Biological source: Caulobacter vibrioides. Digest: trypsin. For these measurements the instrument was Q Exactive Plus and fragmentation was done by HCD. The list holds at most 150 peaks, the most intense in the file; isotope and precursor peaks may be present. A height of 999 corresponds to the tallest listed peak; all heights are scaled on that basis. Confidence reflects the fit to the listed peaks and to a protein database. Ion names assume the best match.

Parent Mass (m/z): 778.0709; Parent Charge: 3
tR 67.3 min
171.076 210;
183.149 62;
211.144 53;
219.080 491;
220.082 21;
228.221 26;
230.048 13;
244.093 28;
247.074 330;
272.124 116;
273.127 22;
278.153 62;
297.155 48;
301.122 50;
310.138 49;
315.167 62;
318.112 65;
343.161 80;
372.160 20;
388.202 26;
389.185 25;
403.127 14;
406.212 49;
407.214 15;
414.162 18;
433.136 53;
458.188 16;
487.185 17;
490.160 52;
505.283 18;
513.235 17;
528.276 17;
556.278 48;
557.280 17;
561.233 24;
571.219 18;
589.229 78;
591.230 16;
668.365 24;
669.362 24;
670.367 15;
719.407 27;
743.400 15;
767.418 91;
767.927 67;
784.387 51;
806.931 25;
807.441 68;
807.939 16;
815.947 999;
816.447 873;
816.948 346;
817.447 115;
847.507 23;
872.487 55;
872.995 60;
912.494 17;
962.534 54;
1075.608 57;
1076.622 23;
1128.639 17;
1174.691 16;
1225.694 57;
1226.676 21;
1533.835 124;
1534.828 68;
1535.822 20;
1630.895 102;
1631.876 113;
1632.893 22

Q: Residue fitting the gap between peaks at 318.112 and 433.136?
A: Subtraction gives 115.024, which matches the residue mass of aspartate (D) (115.027).

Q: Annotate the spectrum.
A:
y2	278.153
y3	406.212
y4	505.283
y6	719.407
y7	847.507
y8	962.534
y10	1174.691
y13	1533.835
y13++	767.418
y14	1630.895
y14++	815.947
y15++	872.487
b2	247.074
b3	318.112
b4	433.136
b5	490.160
b6	589.229
y3-H2O	388.202
y3-NH3	389.185
y14-NH3++	807.441
b6-H2O	571.219
a2	219.080
a6	561.233
int. IP-CO	183.149
int. IP	211.144
int. ADG	244.093
int. DGV	272.124
int. PPD	310.138
int. ADGV	343.161
int. PPDFV	556.278
int. PPDFVI	669.362
a2 isotope	220.082
int. DGV isotope	273.127
y3 isotope	407.214
int. PPDFV isotope	557.280
int. PPDFVI isotope	670.367
y13++ isotope	767.927
y14-NH3++ isotope	807.939
y14++ isotope	816.447
y14++ 2nd isotope	816.948
y14++ 3rd isotope	817.447
y15++ isotope	872.995
y13 isotope	1534.828
y13 2nd isotope	1535.822

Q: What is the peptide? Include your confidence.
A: DMADGVIPPDFVIDKTLVQMK
ID confidence: secure

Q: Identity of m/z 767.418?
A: You are looking at y13++ at m/z 767.418, which corresponds to the last 13 residues (PDFVIDKTLVQMK), charge 2+.